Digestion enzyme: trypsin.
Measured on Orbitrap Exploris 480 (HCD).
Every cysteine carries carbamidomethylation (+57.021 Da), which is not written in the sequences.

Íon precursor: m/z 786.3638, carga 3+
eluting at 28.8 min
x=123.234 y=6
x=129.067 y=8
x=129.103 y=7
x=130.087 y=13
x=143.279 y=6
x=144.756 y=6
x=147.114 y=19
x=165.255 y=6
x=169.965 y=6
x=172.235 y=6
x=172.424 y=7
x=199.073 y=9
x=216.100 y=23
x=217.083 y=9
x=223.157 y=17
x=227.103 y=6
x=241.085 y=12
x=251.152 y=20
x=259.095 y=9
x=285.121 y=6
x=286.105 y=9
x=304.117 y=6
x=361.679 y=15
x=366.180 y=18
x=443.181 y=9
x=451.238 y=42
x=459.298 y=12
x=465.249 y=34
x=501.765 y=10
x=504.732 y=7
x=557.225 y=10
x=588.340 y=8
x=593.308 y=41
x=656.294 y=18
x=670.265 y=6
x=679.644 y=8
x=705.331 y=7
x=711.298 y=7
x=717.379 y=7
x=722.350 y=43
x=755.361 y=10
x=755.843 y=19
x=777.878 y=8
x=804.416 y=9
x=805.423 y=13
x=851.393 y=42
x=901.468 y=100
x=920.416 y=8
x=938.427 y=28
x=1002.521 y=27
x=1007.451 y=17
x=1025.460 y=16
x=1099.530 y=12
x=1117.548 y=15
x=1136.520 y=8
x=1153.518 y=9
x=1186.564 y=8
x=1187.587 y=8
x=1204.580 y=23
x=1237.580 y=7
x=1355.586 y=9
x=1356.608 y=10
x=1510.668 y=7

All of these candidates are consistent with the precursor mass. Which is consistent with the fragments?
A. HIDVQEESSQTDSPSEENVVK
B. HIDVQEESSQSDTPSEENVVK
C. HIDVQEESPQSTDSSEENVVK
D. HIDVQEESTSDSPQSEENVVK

(B)

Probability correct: 99%
Explained peaks: y(1)-H2O = 129.103 | y(1)-NH3 = 130.087 | y(1) = 147.114 | internal ES-H2O = 199.073 | internal SQ = 216.100 | internal ES = 217.083 | a(2) = 223.157 | internal EE-H2O = 241.085 | b(2) = 251.152 | internal EE = 259.095 | internal ESS-H2O = 286.105 | internal ESS = 304.117 | b(6)++ = 361.679 | b(3) = 366.180 | internal PSEE = 443.181 | y(8)++ = 451.238 | y(4) = 459.298 | b(4) = 465.249 | y(9)++ = 501.765 | internal PSEEN = 557.225 | y(5) = 588.340 | b(5) = 593.308 | internal PSEENV = 656.294 | b(6)-NH3 = 705.331 | y(6) = 717.379 | b(6) = 722.350 | y(7) = 804.416 | b(7) = 851.393 | y(8) = 901.468 | b(8)-H2O = 920.416 | b(8) = 938.427 | y(9) = 1002.521 | b(9)-H2O = 1007.451 | b(9) = 1025.460 | y(10)-H2O = 1099.530 | y(10) = 1117.548 | b(10) = 1153.518 | y(11)-H2O = 1186.564 | y(11) = 1204.580 | b(12) = 1355.586